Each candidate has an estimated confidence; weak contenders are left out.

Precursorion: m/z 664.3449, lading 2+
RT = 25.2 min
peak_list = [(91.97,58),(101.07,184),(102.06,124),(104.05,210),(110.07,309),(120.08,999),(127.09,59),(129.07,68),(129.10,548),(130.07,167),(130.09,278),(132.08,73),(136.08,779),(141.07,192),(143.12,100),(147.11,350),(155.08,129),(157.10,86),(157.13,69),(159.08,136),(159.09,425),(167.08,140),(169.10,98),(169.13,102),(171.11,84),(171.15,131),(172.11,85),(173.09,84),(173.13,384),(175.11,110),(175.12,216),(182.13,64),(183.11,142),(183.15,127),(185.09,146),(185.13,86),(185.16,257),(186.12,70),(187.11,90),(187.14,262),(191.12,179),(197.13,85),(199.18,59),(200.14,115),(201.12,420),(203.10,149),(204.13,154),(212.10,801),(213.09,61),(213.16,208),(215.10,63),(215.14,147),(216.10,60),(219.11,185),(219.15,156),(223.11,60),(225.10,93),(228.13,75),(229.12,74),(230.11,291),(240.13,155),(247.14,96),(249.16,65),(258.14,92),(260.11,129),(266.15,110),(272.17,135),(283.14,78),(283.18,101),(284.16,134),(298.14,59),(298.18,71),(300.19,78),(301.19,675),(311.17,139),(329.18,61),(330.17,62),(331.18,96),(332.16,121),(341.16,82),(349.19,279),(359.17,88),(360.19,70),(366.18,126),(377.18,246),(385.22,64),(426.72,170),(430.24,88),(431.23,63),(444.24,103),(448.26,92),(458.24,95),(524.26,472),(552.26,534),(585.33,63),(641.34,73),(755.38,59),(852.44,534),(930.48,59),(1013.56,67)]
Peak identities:
120.08  immonium F
212.10  b3-18
301.19  y3
129.10  y1-18
552.26  PGGPGW internal
852.44  y9
159.09  immonium W
147.11  y1
230.11  b3
349.19  a4
130.09  y1-17
377.18  b4
141.07  b2-18
426.72  y9^2+
204.13  y2
311.17  VPGG internal
159.08  b2
284.16  y3-17
366.18  PGGPG internal
283.18  y3-18
458.24  b5-18
187.11  y2-17
359.17  b4-18
341.16  PGW internal
641.34  y6
186.12  y2-18
755.38  y8
Putative IDs:
- GTAFVPGGPGWPGK (near certain)
Mods: none
Formula: C63H90N16O16
Calculated monoisotopic mass: 1326.6721 Da
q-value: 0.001
Neutral mass: 1326.675 Da

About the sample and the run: Protease used: trypsin. Recorded with HCD fragmentation (instrument: Q Exactive).